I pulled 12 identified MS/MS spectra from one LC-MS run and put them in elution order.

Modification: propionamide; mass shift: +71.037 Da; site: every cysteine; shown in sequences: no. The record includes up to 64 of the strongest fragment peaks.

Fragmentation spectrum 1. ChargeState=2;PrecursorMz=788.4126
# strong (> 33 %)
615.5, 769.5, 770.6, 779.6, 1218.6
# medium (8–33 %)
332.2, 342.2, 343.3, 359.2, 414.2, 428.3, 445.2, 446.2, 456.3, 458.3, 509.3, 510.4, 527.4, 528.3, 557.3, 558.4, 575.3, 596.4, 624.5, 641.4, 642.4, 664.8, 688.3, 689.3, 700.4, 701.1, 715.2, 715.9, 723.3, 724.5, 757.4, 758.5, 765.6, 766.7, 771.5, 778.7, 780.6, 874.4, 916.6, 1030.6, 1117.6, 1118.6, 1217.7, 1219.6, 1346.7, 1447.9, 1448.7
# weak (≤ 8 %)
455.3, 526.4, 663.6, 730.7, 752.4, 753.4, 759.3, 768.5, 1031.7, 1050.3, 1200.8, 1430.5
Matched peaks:
y3: 359.2
y4: 458.3
y5: 557.3
y6: 688.3
y8: 916.6
y9: 1030.6
y10: 1117.6
y11: 1218.6
y12: 1346.7
y13: 1447.9
y13++: 724.5
b9++: 510.4
b11: 1217.7
y3-NH3: 342.2
precursor-H2O++: 779.6
y5 13C: 558.4
y6 13C: 689.3
y9 13C: 1031.7
y11 13C: 1219.6
y13 13C: 1448.7
Sequence: KTQTSNEVMVVSPR (99%)
Calculated monoisotopic mass: 1574.8086 Da
Precursor neutral mass: 1574.811 Da
Order not fixed by the main ion series: E7-V8, S12-R14

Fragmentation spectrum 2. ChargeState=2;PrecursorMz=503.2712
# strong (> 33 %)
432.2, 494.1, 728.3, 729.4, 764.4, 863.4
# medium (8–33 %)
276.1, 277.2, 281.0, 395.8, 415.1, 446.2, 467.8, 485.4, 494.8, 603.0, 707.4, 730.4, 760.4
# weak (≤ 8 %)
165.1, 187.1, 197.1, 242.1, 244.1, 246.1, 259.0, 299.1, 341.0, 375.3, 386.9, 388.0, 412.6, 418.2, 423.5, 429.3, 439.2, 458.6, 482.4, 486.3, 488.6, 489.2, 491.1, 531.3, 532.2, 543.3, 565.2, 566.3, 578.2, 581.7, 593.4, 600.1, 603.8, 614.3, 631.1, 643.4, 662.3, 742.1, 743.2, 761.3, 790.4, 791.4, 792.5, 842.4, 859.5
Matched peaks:
y2: 246.1
y3: 375.3
y4: 446.2
y5: 593.4
y6: 707.4
y7: 764.4
y8: 863.4
y8++: 432.2
y9++: 467.8
b4: 299.1
b8: 760.4
b9: 859.5
b6-NH3: 543.3
b7-NH3: 614.3
b9-NH3: 842.4
precursor-H2O++: 494.1
b8 13C: 761.3
Sequence: AAVGNFAEVK (99%)
Calculated monoisotopic mass: 1004.5291 Da
Precursor neutral mass: 1004.528 Da
Order not fixed by the main ion series: none

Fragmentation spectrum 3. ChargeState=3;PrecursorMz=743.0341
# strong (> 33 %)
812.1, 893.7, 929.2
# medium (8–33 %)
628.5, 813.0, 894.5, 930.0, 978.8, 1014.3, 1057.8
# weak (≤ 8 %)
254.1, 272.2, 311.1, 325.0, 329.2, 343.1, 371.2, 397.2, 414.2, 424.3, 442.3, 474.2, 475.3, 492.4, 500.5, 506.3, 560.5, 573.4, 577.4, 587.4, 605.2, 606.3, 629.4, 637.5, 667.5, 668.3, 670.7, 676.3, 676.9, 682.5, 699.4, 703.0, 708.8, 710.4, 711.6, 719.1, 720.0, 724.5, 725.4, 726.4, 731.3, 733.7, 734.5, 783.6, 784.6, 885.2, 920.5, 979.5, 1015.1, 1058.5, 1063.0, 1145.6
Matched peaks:
y11++: 573.4
y12++: 637.5
y14++: 783.6
y15++: 812.1
y16++: 893.7
y17++: 929.2
y18++: 978.8
y19++: 1014.3
y20++: 1057.8
b4: 371.2
b5: 442.3
b6: 605.2
y12-H2O++: 628.5
b3-H2O: 254.1
b6-H2O: 587.4
b6 13C: 606.3
Sequence: LSAVAYGEYQPVASNDTKEGK (99%)
Calculated monoisotopic mass: 2226.0804 Da
Precursor neutral mass: 2226.080 Da
Order not fixed by the main ion series: E8-Y9, P11-K21

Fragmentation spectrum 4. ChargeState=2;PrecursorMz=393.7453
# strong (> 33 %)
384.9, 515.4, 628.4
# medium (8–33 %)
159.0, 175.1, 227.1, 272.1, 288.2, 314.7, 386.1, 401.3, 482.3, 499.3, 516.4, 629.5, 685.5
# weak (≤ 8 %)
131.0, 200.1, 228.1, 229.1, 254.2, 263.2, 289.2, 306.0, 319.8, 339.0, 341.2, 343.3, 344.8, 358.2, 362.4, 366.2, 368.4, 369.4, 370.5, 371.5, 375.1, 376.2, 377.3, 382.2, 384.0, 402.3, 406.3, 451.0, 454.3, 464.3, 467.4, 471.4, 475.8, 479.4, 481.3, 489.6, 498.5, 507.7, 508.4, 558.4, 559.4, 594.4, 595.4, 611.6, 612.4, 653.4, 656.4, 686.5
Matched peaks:
y1: 175.1
y2: 288.2
y3: 401.3
y4: 515.4
y5: 628.4
y5++: 314.7
y6: 685.5
y6++: 343.3
b2: 159.0
b3: 272.1
b5: 499.3
b6: 612.4
b5-H2O: 481.3
b5-NH3: 482.3
b6-H2O: 594.4
b6-NH3: 595.4
precursor-H2O++: 384.9
y3 13C: 402.3
y4 13C: 516.4
y5 13C: 629.5
y6 13C: 686.5
Sequence: TGLNLLR (99%)
Calculated monoisotopic mass: 785.4759 Da
Precursor neutral mass: 785.476 Da
Order not fixed by the main ion series: none

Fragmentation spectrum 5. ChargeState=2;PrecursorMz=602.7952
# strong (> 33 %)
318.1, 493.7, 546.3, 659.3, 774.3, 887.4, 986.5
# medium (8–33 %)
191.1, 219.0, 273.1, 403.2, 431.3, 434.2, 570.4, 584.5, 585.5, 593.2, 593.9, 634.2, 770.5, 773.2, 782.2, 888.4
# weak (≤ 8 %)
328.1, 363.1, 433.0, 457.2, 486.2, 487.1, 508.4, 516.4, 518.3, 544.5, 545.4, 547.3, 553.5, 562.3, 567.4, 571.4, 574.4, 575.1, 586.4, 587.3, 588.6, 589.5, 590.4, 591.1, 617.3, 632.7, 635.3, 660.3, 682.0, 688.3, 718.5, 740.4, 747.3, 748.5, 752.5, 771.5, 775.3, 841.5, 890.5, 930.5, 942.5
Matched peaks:
y6: 562.3
y7: 659.3
y8: 774.3
y9: 887.4
y10: 986.5
y10++: 493.7
y11++: 567.4
b2: 219.0
b3: 318.1
b4: 431.3
b5: 546.3
b9: 930.5
a2: 191.1
a4: 403.2
a5: 518.3
precursor-H2O++: 593.9
b5 13C: 547.3
y7 13C: 660.3
y8 13C: 775.3
y9 13C: 888.4
Sequence: AFVIDPGDDAGK (99%)
Calculated monoisotopic mass: 1203.5772 Da
Precursor neutral mass: 1203.576 Da
Order not fixed by the main ion series: G7-D9, A10-K12

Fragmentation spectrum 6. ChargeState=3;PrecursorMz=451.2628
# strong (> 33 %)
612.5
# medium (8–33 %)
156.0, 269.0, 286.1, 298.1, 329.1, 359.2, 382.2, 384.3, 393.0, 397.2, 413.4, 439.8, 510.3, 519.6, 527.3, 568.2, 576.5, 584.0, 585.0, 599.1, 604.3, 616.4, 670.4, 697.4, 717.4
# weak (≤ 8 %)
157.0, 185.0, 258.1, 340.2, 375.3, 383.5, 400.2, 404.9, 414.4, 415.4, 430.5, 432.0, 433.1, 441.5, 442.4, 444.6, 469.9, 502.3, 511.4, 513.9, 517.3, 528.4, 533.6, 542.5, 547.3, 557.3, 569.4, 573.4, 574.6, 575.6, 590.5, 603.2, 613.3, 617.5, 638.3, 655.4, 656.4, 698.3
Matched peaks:
y1: 156.0
y2: 269.0
y3: 382.2
y4: 568.2
y5: 697.4
y6++: 413.4
y7++: 469.9
y8++: 519.6
y9++: 584.0
y10++: 612.5
b5: 527.3
b6: 655.4
b7++: 393.0
b10++: 599.1
b3-NH3: 298.1
b4-NH3: 397.2
b5 13C: 528.4
y4 13C: 569.4
b6 13C: 656.4
y5 13C: 698.3
Sequence: KGEVIKEWIIH (99%)
Calculated monoisotopic mass: 1350.7660 Da
Precursor neutral mass: 1350.767 Da
Order not fixed by the main ion series: none

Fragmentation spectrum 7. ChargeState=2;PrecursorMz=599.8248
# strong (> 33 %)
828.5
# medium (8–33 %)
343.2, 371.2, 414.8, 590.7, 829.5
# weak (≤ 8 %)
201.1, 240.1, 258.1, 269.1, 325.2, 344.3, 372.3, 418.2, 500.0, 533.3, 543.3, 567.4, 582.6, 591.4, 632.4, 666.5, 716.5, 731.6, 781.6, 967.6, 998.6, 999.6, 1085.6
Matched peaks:
y4: 418.2
y5: 533.3
y6: 632.4
y8: 828.5
y8++: 414.8
y10: 998.6
b3: 258.1
b4: 371.2
b6: 567.4
b7: 666.5
b10: 967.6
b3-H2O: 240.1
y3-H2O or a4: 343.2
precursor-H2O++: 590.7
b4 13C: 372.3
y8 13C: 829.5
y10 13C: 999.6
Sequence: ISGLPVVDGEGR (99%)
Calculated monoisotopic mass: 1197.6354 Da
Precursor neutral mass: 1197.635 Da
Order not fixed by the main ion series: I1-S2, P5-V6, G9-E10, G11-R12

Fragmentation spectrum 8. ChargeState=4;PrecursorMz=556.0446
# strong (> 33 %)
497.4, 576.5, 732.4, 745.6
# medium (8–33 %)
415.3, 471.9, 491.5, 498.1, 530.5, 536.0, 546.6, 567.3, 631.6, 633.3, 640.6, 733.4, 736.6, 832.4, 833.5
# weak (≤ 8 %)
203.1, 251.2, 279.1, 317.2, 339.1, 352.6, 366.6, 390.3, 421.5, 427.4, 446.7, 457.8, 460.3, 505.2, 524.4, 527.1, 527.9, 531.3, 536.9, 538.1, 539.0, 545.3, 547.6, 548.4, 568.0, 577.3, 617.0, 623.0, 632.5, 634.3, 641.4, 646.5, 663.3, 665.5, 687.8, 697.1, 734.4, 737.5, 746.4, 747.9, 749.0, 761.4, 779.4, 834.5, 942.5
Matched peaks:
y5: 545.3
y7: 779.4
y11++: 576.5
y12++: 640.6
y13++: 697.1
y14++: 745.6
y15+++: 530.5
b4: 505.2
b5: 633.3
b6: 732.4
b7++: 415.3
b8: 942.5
b8++: 471.9
b9++: 536.0
y14-H2O++: 736.6
y14+++ or y9++: 497.4
y11-H2O++ or y16-H2O+++: 567.3
b5 13C: 634.3
b6 13C: 733.4
Sequence: KNMMQVPLQGTTIPHDVVGR (99%)
Calculated monoisotopic mass: 2220.1507 Da
Precursor neutral mass: 2220.149 Da
Order not fixed by the main ion series: K1-M4, G10-I13, P14-H15, D16-R20

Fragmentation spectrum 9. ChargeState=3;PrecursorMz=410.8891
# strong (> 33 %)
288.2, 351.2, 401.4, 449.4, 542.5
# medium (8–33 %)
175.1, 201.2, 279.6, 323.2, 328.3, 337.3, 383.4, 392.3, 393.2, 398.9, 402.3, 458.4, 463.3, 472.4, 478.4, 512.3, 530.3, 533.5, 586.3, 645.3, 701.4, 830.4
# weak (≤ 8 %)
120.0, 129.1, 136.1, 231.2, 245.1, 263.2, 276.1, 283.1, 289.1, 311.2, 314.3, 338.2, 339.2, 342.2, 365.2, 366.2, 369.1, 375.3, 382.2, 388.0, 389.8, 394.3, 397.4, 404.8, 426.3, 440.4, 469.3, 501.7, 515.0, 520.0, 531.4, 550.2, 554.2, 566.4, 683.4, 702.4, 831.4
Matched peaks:
y1: 175.1
y2: 288.2
y3: 401.4
y3++: 201.2
y4: 530.3
y5: 645.3
y5++: 323.2
y7++: 478.4
y8++: 542.5
b2: 276.1
b4: 586.3
b5: 701.4
b5++: 351.2
b6: 830.4
b7++: 472.4
y4-H2O: 512.3
y8-H2O++: 533.5
b7-H2O++: 463.3
imm Y: 136.1
y3 13C: 402.3
y4 13C: 531.4
b5 13C: 702.4
b6 13C: 831.4
Sequence: FKYFDELLR (99%)
Calculated monoisotopic mass: 1229.6445 Da
Precursor neutral mass: 1229.645 Da
Order not fixed by the main ion series: Y3-F4

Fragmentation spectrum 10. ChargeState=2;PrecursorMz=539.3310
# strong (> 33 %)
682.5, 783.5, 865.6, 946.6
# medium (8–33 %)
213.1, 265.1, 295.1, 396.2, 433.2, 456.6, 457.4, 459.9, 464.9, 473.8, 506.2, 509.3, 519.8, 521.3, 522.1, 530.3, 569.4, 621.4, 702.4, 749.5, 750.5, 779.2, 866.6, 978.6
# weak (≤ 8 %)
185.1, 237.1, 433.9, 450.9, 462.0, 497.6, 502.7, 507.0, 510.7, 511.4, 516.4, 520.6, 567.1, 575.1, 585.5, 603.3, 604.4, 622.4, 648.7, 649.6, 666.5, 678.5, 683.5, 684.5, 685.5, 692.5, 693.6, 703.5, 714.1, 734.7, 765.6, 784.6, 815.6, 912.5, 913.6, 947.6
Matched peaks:
y2: 295.1
y3: 396.2
y4: 509.3
y6: 750.5
y7: 865.6
y8: 978.6
b2: 213.1
b5: 569.4
b6: 682.5
b7: 783.5
b8: 946.6
b8++: 473.8
b7-H2O: 765.6
precursor-H2O++: 530.3
b6 13C: 683.5
b7 13C: 784.6
y7 13C: 866.6
b8 13C: 947.6
Sequence: VLDKILTYL (99%)
Calculated monoisotopic mass: 1076.6481 Da
Precursor neutral mass: 1076.647 Da
Order not fixed by the main ion series: K4-I5

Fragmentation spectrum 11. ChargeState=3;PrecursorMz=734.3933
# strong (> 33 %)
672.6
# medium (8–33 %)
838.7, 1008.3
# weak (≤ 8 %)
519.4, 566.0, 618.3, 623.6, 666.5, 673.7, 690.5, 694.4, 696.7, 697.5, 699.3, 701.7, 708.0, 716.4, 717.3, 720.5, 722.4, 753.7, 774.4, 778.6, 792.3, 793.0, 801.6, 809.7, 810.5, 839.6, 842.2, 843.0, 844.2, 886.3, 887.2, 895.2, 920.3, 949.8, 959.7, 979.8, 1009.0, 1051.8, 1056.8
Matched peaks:
y5: 618.3
y10++: 566.0
y11++: 623.6
y13++: 753.7
y15++: 838.7
y16++: 895.2
y18++: 1008.3
y18+++: 672.6
y19+++: 701.7
b7: 696.7
b8: 809.7
b16++: 842.2
Sequence: VSPELGLIFDPMKGVVSEQR (99%)
Calculated monoisotopic mass: 2200.1562 Da
Precursor neutral mass: 2200.158 Da
Order not fixed by the main ion series: P3-E4, G6-L7, P11-V15, S17-R20

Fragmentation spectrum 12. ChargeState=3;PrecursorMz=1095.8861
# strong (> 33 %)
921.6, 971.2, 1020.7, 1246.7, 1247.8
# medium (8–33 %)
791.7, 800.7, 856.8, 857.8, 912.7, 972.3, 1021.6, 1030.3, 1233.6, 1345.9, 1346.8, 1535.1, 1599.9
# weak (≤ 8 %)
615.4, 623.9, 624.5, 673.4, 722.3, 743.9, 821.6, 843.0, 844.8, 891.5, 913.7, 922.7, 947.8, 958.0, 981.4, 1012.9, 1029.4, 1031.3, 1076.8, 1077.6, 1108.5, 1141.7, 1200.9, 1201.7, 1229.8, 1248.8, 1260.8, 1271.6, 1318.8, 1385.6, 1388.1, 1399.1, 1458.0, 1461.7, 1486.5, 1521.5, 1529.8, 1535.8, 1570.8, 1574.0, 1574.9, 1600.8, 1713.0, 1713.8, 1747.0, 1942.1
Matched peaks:
y8: 722.3
y9: 821.6
y13: 1246.7
y13++: 623.9
y14: 1345.9
y16: 1574.0
b9: 1108.5
b10: 1271.6
b11: 1385.6
b12: 1486.5
b12++: 743.9
b13: 1599.9
b13++: 800.7
b14: 1713.0
b14++: 856.8
b15++: 921.6
b16++: 971.2
b17++: 1020.7
b21++: 1233.6
b28++: 1535.1
y13 13C: 1247.8
y14 13C: 1346.8
y16 13C: 1574.9
b13 13C: 1600.8
Sequence: [Gln->pyro-Glu]-QYYNDEVGRYNTLIEVVPTNIVASAAGFAK (90%)
Calculated monoisotopic mass: 3284.6354 Da
Precursor neutral mass: 3284.636 Da
Order not fixed by the main ion series: Q1-R9, P18-I21, A23-F28, A29-K30

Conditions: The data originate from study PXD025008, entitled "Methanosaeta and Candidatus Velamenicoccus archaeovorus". Recorded for this sample: run type: fraction series; organism: Methanosaeta and Candidatus Velamenicoccus archaeovorus (enrichment culture); material: cells; medium: methanogenic medium with limonene as carbon source; extract: 10 000 S pellet (10kS cells); fraction: gel slice 10. Enzyme: trypsin. Instrument = LTQ Orbitrap Velos; fragmentation = CID. Fragment tolerance: 0.5 m/z.